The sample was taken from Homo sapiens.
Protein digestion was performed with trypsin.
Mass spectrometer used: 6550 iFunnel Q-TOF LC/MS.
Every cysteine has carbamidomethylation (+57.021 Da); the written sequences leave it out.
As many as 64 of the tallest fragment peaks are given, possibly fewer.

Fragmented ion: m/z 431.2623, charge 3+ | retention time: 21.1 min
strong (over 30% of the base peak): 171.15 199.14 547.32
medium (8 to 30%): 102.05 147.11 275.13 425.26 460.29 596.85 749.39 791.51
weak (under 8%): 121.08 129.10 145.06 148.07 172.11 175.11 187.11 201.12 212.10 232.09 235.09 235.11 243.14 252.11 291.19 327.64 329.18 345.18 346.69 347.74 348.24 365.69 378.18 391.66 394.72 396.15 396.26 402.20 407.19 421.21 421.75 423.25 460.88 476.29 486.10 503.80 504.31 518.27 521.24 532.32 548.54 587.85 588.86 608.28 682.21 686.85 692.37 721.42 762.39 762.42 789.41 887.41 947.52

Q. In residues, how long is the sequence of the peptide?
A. A total of 13 residues.

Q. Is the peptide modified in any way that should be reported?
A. No, none to report.

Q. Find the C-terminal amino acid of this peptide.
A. Lysine, K.

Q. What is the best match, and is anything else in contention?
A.
* VVSSGAPHAILLK	very high

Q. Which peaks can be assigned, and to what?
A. [(147.11, "y1"), (347.74, "y6++"), (791.51, "y7"), (396.26, "y7++"), (460.29, "y9++"), (503.80, "y10++"), (547.32, "y11++"), (596.85, "y12++"), (199.14, "b2"), (129.10, "y1-H2O"), (587.85, "y12-H2O++"), (171.15, "a2"), (425.26, "precursor-H2O+++"), (145.06, "int. SG"), (187.11, "int. VS"), (232.09, "int. SSG")]

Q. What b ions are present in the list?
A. b2.

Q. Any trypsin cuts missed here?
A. None.